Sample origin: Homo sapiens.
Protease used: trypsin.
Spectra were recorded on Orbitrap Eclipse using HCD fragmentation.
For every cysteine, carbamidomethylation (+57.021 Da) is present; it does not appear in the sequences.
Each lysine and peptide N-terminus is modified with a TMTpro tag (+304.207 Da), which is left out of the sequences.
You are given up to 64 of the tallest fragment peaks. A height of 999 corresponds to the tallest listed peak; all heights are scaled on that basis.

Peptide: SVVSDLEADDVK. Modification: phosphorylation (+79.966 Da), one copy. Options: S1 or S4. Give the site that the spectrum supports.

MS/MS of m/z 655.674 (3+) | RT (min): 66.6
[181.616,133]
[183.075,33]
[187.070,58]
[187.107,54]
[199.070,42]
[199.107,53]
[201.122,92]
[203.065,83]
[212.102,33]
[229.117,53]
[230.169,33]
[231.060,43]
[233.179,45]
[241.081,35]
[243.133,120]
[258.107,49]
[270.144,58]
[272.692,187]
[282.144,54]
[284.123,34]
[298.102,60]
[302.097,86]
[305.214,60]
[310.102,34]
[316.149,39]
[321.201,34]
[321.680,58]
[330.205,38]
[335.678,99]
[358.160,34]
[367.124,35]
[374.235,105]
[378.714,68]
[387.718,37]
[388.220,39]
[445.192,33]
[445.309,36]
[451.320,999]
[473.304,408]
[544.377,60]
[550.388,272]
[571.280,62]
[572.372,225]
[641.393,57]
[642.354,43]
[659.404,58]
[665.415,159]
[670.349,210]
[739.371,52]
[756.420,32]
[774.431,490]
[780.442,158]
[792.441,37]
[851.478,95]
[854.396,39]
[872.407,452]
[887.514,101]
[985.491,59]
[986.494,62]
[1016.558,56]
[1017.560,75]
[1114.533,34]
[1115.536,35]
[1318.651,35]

The site turns out to be S1: S[Phospho]VVSDLEADDVK. Modification at S1 explains b2 at 571.280 and b3 at 670.349; modification at S4 does not.

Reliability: very strong
Explained peaks: [(451.320, "y1"), (550.388, "y2"), (665.415, "y3"), (780.442, "y4"), (851.478, "y5"), (571.280, "b2"), (670.349, "b3"), (872.407, "b5"), (985.491, "b6"), (1114.533, "b7"), (473.304, "b2-H3PO4"), (572.372, "b3-H3PO4"), (659.404, "b4-H3PO4"), (739.371, "b4-H2O"), (774.431, "b5-H3PO4"), (854.396, "b5-H2O"), (887.514, "b6-H3PO4"), (1016.558, "b7-H3PO4"), (642.354, "a3"), (187.070, "AD internal"), (187.107, "VS internal"), (201.122, "DL-CO internal"), (203.065, "SD internal"), (229.117, "DL internal"), (231.060, "DD internal"), (243.133, "LE internal"), (302.097, "ADD internal"), (316.149, "SDL internal"), (358.160, "DLE internal"), (445.192, "SDLE internal"), (305.214, "tag ion"), (986.494, "b6 13C"), (1115.536, "b7 13C")]